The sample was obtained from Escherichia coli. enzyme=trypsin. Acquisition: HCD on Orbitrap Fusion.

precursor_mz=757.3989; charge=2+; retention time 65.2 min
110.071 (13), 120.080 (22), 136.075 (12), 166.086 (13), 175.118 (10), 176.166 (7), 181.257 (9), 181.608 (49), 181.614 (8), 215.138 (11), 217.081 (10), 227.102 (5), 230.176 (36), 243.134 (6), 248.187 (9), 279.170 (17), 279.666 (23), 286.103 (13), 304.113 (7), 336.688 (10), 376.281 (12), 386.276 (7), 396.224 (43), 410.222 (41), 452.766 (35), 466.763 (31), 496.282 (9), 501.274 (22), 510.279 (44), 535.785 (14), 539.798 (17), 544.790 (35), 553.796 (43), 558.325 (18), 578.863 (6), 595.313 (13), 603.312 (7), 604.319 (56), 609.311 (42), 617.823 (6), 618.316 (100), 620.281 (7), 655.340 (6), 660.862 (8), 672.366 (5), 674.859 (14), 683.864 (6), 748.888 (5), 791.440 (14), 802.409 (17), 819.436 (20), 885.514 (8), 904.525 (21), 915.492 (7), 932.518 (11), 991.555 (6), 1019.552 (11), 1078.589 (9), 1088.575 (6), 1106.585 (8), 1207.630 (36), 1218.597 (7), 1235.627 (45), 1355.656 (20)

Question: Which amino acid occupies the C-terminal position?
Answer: It is phenylalanine (F).

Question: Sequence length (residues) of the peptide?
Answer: Number of residues: 11.

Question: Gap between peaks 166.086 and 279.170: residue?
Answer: Delta = 113.084; match: leucine or isoleucine (L/I) (residue mass 113.084).

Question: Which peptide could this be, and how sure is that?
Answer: [+229.1629]-RGDNFISSELF - very high, 99%

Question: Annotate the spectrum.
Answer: {"120.080": "Imm-F", "166.086": "y1", "215.138": "int. EL-CO", "217.081": "int. SE", "243.134": "int. EL", "279.170": "y2", "286.103": "int. SSE-H2O", "304.113": "int. SSE", "386.276": "b1", "410.222": "b5(2+)", "466.763": "b6(2+)", "501.274": "b7-H2O(2+)", "510.279": "b7(2+)", "544.790": "b8-H2O(2+)", "553.796": "b8(2+)", "558.325": "b3", "609.311": "b9-H2O(2+)", "618.316": "b9(2+)", "655.340": "b4-NH3", "672.366": "b4", "674.859": "b10(2+)", "748.888": "p-NH3(2+)", "791.440": "a5", "802.409": "b5-NH3", "819.436": "b5", "904.525": "a6", "915.492": "b6-NH3", "932.518": "b6", "991.555": "a7", "1019.552": "b7", "1078.589": "a8", "1088.575": "b8-H2O", "1106.585": "b8", "1207.630": "a9", "1218.597": "b9-NH3", "1235.627": "b9"}

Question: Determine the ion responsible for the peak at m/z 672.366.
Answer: The peak at m/z 672.366 is assigned to b4, which represents the first 4 residues (RGDN), charge 1+.

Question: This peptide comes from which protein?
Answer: Chaperone protein ClpB (clpB, P63285), residues 101 to 111.